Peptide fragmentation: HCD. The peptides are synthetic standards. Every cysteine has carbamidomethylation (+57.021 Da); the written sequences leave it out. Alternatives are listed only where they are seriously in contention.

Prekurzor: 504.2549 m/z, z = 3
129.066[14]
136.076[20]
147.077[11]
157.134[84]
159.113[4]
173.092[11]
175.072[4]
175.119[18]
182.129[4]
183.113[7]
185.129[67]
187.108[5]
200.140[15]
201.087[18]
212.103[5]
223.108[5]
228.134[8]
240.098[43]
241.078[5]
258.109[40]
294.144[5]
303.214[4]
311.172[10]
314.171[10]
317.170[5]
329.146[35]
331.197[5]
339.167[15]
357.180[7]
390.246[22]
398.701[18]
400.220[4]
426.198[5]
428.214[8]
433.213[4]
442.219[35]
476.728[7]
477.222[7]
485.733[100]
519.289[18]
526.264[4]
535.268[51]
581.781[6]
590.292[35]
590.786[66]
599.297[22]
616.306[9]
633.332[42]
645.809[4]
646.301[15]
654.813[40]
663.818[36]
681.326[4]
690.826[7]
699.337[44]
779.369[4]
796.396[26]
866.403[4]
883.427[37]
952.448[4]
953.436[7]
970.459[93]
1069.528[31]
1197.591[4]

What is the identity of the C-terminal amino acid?
It is arginine (R).

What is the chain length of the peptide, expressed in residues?
It has 13 residues.

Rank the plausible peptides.
LAEQVSSYNESKR - 0.99

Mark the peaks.
136.08  imm(Y)
147.08  internal SS-CO
157.13  a2
159.11  internal VS-CO
173.09  internal AE-CO
175.07  internal SS
175.12  y1
185.13  b2
187.11  internal VS
200.14  internal QV-CO
201.09  internal AE
228.13  internal QV
240.10  internal EQ-H2O
258.11  internal EQ
303.21  y2
314.17  b3
317.17  y5 2+
329.15  internal AEQ
339.17  internal EQV-H2O
357.18  internal EQV
390.25  y3
398.70  y6 2+
428.21  internal AEQV
433.21  y7-H2O 2+
442.22  y7 2+
476.73  y8-H2O 2+
477.22  y8-NH3 2+
485.73  y8 2+
519.29  y4
526.26  y9-H2O 2+
535.27  y9 2+
590.29  y10-H2O 2+
590.79  y10-NH3 2+
599.30  y10 2+
616.31  y5-NH3
633.33  y5
654.81  y11-H2O 2+
663.82  y11 2+
690.83  y12-NH3 2+
699.34  y12 2+
779.37  y6-NH3
796.40  y6
866.40  y7-NH3
883.43  y7
952.45  y8-H2O
953.44  y8-NH3
970.46  y8
1069.53  y9
1197.59  y10